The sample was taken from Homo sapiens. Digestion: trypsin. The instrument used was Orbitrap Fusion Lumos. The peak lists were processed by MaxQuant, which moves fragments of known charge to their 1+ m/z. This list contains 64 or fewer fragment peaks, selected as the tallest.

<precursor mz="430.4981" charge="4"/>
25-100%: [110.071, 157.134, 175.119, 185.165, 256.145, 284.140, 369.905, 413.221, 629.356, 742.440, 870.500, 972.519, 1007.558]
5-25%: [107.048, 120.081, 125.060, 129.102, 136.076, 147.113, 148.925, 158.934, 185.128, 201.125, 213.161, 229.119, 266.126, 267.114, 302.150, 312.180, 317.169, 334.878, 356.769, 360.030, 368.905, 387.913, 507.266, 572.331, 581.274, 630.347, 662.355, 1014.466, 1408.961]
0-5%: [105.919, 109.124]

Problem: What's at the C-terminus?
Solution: R, arginine.

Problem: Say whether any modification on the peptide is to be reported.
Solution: None.

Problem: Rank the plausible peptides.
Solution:
1. VLAIDSIHQLGFIHR (0.99)

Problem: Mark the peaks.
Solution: 110.07 H immonium, 120.08 F immonium, 157.13 LA-CO internal, 175.12 y1, 185.13 LA internal, 185.17 a2, 201.13 SI internal, 213.16 b2, 229.12 ID internal, 266.13 HQ internal, 312.18 y2, 572.33 y4, 629.36 y5, 742.44 y6, 870.50 y7, 1007.56 y8